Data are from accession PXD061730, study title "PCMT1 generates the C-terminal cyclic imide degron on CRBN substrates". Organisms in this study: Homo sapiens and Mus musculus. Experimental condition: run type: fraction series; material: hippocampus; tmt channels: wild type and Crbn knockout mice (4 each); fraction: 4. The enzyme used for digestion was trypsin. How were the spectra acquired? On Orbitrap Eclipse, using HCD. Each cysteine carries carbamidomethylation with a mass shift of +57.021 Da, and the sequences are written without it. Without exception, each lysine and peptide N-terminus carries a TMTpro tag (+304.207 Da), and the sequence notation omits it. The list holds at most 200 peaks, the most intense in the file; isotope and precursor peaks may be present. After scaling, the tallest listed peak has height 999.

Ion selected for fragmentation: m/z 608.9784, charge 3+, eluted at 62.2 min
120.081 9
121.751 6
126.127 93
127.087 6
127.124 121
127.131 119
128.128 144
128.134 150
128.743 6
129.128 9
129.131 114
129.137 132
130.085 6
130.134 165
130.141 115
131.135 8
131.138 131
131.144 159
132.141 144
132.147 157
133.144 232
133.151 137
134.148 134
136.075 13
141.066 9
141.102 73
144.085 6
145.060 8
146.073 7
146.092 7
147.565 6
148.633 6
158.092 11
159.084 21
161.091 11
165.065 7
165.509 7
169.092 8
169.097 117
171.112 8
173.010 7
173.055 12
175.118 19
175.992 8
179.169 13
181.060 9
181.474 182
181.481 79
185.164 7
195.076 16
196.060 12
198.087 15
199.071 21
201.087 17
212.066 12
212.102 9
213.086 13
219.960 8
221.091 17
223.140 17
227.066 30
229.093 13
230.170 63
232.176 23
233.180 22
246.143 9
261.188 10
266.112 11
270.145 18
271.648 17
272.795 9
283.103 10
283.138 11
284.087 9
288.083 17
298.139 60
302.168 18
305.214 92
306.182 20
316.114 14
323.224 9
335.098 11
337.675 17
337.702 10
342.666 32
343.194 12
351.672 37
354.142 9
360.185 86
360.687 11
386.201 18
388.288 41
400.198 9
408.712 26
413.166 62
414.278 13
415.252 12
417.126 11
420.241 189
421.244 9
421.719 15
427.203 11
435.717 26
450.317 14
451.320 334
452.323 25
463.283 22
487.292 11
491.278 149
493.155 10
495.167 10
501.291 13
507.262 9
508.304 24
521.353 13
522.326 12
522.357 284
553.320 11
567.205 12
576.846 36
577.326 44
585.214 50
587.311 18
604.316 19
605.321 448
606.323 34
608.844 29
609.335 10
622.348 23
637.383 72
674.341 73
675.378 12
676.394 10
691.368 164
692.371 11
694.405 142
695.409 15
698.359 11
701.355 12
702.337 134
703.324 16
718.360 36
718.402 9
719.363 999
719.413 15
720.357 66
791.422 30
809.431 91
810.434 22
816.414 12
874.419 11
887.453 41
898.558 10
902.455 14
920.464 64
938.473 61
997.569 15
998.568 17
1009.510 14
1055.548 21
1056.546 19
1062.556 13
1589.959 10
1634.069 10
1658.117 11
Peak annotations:
y1 +K	451.320
y2 +A	522.357
y3 +D	637.383
y4 +G	694.405
y5 +N(deam)	809.431
y6 +E	938.473
y7 +A	1009.510
b1 +D	420.241
b2 +A	491.278
b3 +N	605.321
b4 +N	719.363
b5 +P	816.414
b6 +A	887.453
y4-H2O	676.394
y5-H2O	791.422
y6-H2O	920.464
b3-H2O	587.311
b4-H2O	701.355
b4-NH3	702.337
a2	463.283
a3	577.326
a4	691.368
internal-PA-CO	141.102
internal-N(deam)G-CO	145.060
internal-PA	169.097
internal-N(deam)G	173.055
internal-AE	201.087
internal-NP	212.102
internal-NN	229.093
internal-NPA	283.138
internal-N(deam)GD	288.083
internal-PAE	298.139
internal-AEN(deam)	316.114
internal-PAEN(deam)	413.166
internal-EN(deam)GD	417.126
internal-PAEN(deam)GD	585.214
whole tag	305.214
reporter ion	126.127
reporter ion	127.124
reporter ion	127.131
reporter ion	128.128
reporter ion	128.134
reporter ion	129.128
reporter ion	129.131
reporter ion	129.137
reporter ion	130.134
reporter ion	130.141
reporter ion	131.135
reporter ion	131.138
reporter ion	131.144
reporter ion	132.141
reporter ion	132.147
reporter ion	133.144
reporter ion	133.151
reporter ion	134.148
b1 isotope	421.244
y1 isotope	452.323
b3 isotope	606.323
a4 isotope	692.371
y4 isotope	695.409
y5 isotope	810.434
Plausible peptides: {"DANNPAEN(deam)GDAK": "almost certain"}
Formula: C63[13C]14H123N17[15N]4O29; Calculated mass: 1823.9147 Da; Share of listed intensity explained: 76%; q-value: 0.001; Observed mass: 1823.913 Da; Stretches of unproven order: none